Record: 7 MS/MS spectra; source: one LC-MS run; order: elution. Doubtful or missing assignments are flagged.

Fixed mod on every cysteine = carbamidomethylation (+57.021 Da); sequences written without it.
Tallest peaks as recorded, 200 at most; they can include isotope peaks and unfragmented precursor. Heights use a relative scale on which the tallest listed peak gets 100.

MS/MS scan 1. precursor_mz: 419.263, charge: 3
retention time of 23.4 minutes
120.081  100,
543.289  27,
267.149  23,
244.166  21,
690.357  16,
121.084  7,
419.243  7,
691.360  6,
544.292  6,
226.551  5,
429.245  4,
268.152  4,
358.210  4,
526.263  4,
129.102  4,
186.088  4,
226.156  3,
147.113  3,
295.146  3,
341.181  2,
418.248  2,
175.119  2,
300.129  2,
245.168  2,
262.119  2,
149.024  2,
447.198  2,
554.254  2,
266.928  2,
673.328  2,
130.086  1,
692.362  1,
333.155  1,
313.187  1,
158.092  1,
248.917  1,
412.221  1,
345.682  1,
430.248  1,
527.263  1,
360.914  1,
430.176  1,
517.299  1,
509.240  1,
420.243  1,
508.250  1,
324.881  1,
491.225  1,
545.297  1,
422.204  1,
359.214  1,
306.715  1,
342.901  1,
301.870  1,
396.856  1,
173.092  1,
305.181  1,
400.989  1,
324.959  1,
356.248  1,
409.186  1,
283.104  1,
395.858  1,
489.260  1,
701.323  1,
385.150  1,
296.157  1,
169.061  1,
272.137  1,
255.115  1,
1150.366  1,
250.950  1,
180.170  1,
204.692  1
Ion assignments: no assignments
Matches: unidentified
Neutral mass: 1254.767 Da
Part of the spectrum fits: FFNANPK (2+, m/z 419.22): y1 147.11, y2 244.17, b2 295.15, y3 358.21, b3 409.19, y4 429.25, y5 543.29, y6 690.36

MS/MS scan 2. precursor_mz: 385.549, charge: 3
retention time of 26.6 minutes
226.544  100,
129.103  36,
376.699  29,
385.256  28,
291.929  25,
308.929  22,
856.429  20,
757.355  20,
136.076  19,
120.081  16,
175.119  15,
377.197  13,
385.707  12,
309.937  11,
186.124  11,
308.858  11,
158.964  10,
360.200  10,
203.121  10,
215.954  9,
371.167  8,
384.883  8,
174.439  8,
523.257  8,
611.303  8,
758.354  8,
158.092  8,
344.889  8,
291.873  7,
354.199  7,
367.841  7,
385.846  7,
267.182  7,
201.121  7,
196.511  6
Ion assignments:
- Imm-F, 120.08
- Imm-Y, 136.08
- y1-NH3, 158.09
- y1, 175.12
- y3, 360.20
- y4, 523.26
- y6, 757.36
- y6 13C, 758.35
- y7, 856.43
Matches:
1) IGKVSFYNAR (95%)
PTMs: none
Bond coverage: 5 of 9
Neutral mass: 1153.625 Da
Order not fixed by the main ion series: I1-K3, S5-F6, N8-A9

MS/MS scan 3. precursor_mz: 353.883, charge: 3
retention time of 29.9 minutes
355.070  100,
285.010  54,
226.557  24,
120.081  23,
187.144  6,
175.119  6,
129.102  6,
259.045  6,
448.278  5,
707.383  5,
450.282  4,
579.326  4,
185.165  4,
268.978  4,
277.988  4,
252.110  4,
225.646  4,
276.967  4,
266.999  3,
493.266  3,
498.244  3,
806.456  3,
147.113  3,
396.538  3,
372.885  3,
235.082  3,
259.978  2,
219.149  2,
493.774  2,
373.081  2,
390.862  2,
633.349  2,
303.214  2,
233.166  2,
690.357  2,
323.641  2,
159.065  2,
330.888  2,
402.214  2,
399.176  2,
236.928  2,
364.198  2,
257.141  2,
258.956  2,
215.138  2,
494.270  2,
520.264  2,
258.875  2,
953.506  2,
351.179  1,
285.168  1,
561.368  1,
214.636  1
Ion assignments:
- y1, 175.12
- a2, 187.14
- b2, 215.14
- y2, 303.21
- y4, 520.26
- y5, 633.35
Matches:
1) LTIVICGKR (65%)
2) other (35%)
Neutral mass: 1058.627 Da

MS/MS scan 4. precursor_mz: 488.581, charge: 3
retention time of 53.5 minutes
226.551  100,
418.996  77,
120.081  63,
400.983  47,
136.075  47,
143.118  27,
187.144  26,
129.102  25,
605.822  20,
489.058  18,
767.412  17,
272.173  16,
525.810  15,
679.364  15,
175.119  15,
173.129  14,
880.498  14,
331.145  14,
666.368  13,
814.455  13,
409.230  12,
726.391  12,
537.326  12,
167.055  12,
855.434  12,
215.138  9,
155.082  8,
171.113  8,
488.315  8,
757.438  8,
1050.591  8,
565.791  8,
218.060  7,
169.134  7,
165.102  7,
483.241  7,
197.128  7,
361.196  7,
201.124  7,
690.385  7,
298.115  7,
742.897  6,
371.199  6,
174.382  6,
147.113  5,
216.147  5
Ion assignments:
- Imm-F, 120.08
- Imm-Y, 136.08
- a2, 143.12
- y3-H2O++, 165.10
- b2, 171.11
- y1, 175.12
- y8-H2O++, 483.24
- y6, 726.39
- y7, 855.43
Matches:
1) LGYFQELEHATR (80%)
2) other (20%)
Neutral mass: 1462.721 Da

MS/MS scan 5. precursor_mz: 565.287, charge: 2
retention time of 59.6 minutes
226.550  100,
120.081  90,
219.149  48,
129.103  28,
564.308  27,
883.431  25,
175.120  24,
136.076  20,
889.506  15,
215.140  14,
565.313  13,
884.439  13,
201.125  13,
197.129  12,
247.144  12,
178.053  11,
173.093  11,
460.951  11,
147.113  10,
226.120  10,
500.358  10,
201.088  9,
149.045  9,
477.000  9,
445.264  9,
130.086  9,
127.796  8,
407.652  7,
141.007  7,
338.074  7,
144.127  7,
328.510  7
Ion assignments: no assignments
Matches: unassigned
Neutral mass: 1128.559 Da

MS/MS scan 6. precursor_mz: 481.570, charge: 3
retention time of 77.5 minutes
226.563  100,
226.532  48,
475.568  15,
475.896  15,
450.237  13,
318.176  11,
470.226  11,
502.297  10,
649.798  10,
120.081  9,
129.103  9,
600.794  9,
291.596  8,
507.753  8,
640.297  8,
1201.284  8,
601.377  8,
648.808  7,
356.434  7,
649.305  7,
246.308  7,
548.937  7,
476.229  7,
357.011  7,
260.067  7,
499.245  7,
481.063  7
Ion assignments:
- Imm-F, 120.08
- y1-H2O, 129.10
- precursor-H2O+++, 475.57
- precursor-NH3+++, 475.90
- precursor-NH3+++ 13C, 476.23
- y9++, 600.79
- b10-NH3++, 640.30
- b10++, 648.81
- b10++ 13C, 649.31
Matches:
1) KNNEMIFMCKK (45%)
2) other (55%)
Neutral mass: 1441.688 Da

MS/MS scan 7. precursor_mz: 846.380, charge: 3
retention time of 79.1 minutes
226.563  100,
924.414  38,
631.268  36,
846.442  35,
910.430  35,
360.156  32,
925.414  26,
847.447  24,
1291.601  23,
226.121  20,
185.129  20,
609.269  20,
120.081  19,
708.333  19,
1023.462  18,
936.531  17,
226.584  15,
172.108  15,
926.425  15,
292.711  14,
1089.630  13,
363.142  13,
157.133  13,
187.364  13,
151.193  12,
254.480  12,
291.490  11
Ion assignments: no assignments
Matches: unidentified
Neutral mass: 2536.118 Da

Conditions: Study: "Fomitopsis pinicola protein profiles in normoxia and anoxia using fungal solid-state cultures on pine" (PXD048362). Derived from Fomitopsis pinicola. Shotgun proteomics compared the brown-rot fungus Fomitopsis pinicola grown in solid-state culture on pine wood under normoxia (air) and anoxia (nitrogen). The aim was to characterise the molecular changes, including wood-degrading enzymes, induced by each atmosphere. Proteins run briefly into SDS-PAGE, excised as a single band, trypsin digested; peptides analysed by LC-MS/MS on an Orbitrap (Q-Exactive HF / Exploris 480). Protease: trypsin. Data were collected on Orbitrap Exploris 480.